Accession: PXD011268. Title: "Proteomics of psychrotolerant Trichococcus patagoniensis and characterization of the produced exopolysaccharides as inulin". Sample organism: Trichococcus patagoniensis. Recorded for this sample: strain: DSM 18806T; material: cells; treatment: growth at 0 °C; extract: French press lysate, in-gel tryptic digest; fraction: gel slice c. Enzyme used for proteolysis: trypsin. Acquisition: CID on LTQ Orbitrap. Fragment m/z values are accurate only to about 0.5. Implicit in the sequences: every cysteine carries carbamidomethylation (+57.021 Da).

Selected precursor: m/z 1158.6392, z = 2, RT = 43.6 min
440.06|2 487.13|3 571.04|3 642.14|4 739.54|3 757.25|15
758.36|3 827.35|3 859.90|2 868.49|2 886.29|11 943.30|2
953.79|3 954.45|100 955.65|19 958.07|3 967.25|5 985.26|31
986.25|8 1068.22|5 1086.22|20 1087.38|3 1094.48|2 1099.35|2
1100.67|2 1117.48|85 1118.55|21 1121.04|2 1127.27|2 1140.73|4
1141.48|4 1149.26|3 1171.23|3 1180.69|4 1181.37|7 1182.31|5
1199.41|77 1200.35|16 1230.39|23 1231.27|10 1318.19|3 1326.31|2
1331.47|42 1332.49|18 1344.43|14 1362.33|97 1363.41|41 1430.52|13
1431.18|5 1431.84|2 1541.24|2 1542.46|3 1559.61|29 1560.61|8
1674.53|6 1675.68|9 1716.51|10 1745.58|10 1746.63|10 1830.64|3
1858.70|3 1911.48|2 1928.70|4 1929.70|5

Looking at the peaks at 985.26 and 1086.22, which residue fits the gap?
The residue matching the gap of 100.96 is threonine (T), residue mass 101.05.

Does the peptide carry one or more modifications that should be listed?
No, nothing to report.

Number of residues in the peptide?
20 amino acid residues.

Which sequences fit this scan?
1. KLSELADEVTLYPQELVNVR [99%]

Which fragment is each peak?
y8 954.45
b12 1362.33
y9 1117.48
b11 1199.41
y11 1331.47
b12 13C 1363.41
b9 985.26
y13 1559.61
y10 1230.39
y9 13C 1118.55
b10 1086.22
y8 13C 955.65
y11 13C 1332.49
b11 13C 1200.35
b7 757.25
b12-18 1344.43
y12 1430.52
b8 886.29
y10 13C 1231.27
b15 1716.51
y15 1745.58
y15 13C 1746.63
y13 13C 1560.61
b9 13C 986.25
b11-18 1181.37
y14 1674.53
b9-18 967.25
b17 13C 1929.70
b10-18 1068.22
b17 1928.70
b6 642.14
b7 13C 758.36
b5 571.04
y13-17 1542.46
y16 1858.70
y4 487.13
b10 13C 1087.38
y19^2+ 1094.48
y9-18 1099.35
b4-18 440.06

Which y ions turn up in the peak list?
y4, y8, y9, y10, y11, y12, y13, y14, y15, y16 and y19.

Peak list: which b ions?
b5, b6, b7, b8, b9, b10, b11, b12, b15 and b17.